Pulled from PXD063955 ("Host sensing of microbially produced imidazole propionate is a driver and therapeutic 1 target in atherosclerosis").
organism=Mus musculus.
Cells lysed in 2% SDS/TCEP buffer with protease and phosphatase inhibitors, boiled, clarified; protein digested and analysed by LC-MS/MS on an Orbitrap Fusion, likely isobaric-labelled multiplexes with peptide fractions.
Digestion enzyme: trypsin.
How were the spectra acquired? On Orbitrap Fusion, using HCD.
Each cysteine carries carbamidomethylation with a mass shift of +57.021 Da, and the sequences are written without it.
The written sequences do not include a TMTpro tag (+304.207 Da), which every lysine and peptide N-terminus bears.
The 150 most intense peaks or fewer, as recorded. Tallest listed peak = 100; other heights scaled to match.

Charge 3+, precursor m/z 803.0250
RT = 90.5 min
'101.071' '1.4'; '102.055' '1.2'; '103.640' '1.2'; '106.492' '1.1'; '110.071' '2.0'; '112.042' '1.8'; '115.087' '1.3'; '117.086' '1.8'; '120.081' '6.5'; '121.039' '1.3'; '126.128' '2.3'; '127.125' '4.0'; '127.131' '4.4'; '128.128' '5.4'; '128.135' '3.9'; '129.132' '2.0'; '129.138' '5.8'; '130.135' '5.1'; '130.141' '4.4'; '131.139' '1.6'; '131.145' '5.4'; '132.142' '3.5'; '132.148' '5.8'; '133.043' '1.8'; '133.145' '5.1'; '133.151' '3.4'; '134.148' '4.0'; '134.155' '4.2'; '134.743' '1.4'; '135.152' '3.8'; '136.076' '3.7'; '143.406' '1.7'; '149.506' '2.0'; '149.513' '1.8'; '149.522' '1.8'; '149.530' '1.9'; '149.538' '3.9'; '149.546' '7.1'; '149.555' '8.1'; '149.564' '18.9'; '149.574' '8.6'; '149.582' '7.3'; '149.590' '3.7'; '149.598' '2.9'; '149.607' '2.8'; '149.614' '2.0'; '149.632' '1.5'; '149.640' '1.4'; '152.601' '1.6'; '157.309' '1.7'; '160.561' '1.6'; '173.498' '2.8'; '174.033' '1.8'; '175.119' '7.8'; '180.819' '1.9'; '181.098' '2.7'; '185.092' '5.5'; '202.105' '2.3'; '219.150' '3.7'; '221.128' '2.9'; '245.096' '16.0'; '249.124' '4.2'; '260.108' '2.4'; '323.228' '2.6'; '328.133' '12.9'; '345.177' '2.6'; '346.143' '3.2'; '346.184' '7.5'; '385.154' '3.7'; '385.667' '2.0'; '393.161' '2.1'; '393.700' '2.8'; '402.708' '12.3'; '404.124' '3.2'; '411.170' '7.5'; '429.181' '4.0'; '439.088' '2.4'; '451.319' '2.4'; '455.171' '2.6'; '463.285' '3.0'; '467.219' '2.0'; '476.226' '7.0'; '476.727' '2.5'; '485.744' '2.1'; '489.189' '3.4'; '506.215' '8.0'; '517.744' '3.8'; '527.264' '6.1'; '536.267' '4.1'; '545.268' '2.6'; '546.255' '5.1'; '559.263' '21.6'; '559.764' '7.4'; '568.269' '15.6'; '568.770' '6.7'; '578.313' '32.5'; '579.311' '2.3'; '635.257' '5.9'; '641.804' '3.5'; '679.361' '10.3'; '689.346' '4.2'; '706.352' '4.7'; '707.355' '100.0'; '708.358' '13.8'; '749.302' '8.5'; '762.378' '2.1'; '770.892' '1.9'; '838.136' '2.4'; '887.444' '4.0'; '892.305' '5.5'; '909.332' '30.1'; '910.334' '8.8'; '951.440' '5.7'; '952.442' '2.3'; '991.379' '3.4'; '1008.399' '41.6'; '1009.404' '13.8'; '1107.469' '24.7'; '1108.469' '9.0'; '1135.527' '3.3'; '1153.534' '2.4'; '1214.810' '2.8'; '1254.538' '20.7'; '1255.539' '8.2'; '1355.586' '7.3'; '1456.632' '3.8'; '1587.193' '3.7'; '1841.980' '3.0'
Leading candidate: SADEPM(+15.99)TTFVVCNECGNR, 0.99
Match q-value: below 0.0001; Protein: Transcription elongation factor A protein 1 (Tcea1, P10711); Position in protein: 280-297; Protein's organism: Mus musculus; Precursor neutral mass: 2406.053 Da; Order not shown by the fragments: S1-A2, P5-M6, G16-N17
Assigned peaks:
m/z 102.055: immonium E
m/z 120.081: immonium F
m/z 126.128: reporter
m/z 127.125: reporter
m/z 127.131: reporter
m/z 128.128: reporter
m/z 128.135: reporter
m/z 129.132: reporter
m/z 129.138: reporter
m/z 130.135: reporter
m/z 130.141: reporter
m/z 131.139: reporter
m/z 131.145: reporter
m/z 132.142: reporter
m/z 132.148: reporter
m/z 133.043: immonium C(cam)
m/z 133.145: reporter
m/z 133.151: reporter
m/z 134.148: reporter
m/z 134.155: reporter
m/z 135.152: reporter
m/z 175.119: y1
m/z 221.128: TF-CO internal
m/z 245.096: y4-NH3++
m/z 249.124: TF internal
m/z 260.108: VC internal
m/z 328.133: PM(+15.99)T-H2O internal
m/z 346.143: PM(+15.99)T internal
m/z 346.184: y3
m/z 404.124: CNE internal
m/z 455.171: y7++
m/z 463.285: b2
m/z 489.189: y4-NH3
m/z 506.215: y4
m/z 578.313: b3
m/z 579.311: b3 isotope
m/z 635.257: y5
m/z 679.361: a4
m/z 689.346: b4-H2O
m/z 707.355: b4
m/z 708.358: b4 isotope
m/z 749.302: y6
m/z 887.444: b6-CH4SO
m/z 892.305: y7-NH3
m/z 909.332: y7
m/z 910.334: y7 isotope
m/z 951.440: b6
m/z 952.442: b6 isotope
m/z 991.379: y8-NH3
m/z 1008.399: y8
m/z 1009.404: y8 isotope
m/z 1107.469: y9
m/z 1108.469: y9 isotope
m/z 1135.527: b8-H2O
m/z 1153.534: b8
m/z 1254.538: y10
m/z 1255.539: y10 isotope
m/z 1355.586: y11
m/z 1456.632: y12